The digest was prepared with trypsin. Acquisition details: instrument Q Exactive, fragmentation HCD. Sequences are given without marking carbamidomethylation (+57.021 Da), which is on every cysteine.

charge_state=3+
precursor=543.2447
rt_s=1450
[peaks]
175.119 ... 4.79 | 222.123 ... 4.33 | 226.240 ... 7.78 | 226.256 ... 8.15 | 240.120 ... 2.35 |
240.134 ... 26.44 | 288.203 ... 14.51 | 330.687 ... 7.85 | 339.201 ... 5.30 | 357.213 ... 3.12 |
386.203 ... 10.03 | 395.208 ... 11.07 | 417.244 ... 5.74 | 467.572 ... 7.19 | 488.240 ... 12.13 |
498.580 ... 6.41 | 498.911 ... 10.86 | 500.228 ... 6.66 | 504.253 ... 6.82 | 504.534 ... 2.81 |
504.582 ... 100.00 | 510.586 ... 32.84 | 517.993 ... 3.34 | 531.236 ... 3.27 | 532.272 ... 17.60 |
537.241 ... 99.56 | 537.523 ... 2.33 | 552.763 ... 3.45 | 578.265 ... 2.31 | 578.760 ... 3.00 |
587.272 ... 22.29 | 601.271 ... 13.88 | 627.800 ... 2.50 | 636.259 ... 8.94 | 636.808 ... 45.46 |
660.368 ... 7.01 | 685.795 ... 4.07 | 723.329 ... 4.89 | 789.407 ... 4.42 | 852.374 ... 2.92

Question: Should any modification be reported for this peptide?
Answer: Yes. Modification list: phosphorylation on S4.

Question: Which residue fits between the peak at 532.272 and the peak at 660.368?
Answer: Subtraction gives 128.096, which matches the residue mass of lysine (K) (128.095).

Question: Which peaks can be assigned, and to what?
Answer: {"y1": 175.119, "y2": 288.203, "y3": 417.244, "y4": 532.272, "y5": 660.368, "y5++": 330.687, "y6": 789.407, "y6++": 395.208, "y8++": 488.240, "y9++": 552.763, "y10++": 636.259, "y11++": 685.795, "y12+++": 500.228, "b3": 357.213, "y6-H2O++": 386.203, "y10-H3PO4++": 587.272, "y11-H3PO4++": 636.808, "b2-H2O": 240.134, "b3-H2O": 339.201, "precursor-H3PO4+++": 510.586, "precursor-H2O+++": 537.241}

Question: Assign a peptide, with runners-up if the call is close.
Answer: EKVS[Phospho]EGEEKDELR (0.99)